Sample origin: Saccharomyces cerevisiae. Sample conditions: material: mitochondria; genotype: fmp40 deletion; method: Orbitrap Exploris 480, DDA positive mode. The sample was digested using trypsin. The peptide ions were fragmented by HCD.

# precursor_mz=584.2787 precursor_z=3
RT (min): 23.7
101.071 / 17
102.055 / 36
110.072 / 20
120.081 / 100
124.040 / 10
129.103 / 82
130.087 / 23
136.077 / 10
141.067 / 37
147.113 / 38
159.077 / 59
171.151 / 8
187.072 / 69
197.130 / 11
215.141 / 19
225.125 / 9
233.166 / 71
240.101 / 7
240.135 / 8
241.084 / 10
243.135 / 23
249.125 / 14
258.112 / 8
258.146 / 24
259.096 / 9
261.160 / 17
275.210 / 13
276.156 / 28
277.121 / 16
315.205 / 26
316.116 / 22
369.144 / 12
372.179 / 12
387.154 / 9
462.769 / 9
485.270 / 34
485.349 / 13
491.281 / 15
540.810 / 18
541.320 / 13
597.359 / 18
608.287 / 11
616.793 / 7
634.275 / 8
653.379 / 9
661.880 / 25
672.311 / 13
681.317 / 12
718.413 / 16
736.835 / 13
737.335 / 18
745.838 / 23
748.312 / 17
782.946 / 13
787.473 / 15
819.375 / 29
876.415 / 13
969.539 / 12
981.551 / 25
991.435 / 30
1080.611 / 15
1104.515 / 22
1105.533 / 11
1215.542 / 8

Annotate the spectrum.
147.113 -> y1 +K | 276.156 -> y2 +E | 634.275 -> y5 +NED | 748.312 -> y6 +N | 876.415 -> y7 +K | 991.435 -> y8 +D | 1104.515 -> y9 +L | 616.793 -> y10++ +Q | 681.317 -> y11++ +E | 745.838 -> y12++ +E | 819.375 -> y13++ +F | 261.160 -> b2 +LF | 129.103 -> y1-H2O | 130.087 -> y1-NH3 | 258.146 -> y2-H2O | 1215.542 -> y10-NH3 | 608.287 -> y10-NH3++ | 736.835 -> y12-H2O++ | 672.311 -> b11-NH3++ | 233.166 -> a2 | 369.144 -> internal EEQ-H2O | 387.154 -> internal EEQ | 101.071 -> imm. Q | 102.055 -> imm. E | 120.081 -> imm. F | 737.335 -> y12-H2O++ M+1

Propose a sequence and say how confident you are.
1. LFEEQLDKNNEDEK, near certain, 99%

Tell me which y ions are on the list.
y1, y2, y5, y6, y7, y8, y9, y10, y11, y12 and y13.

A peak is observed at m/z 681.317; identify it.
m/z 681.317 is y11++: the last 11 residues (EQLDKNNEDEK), charge 2+.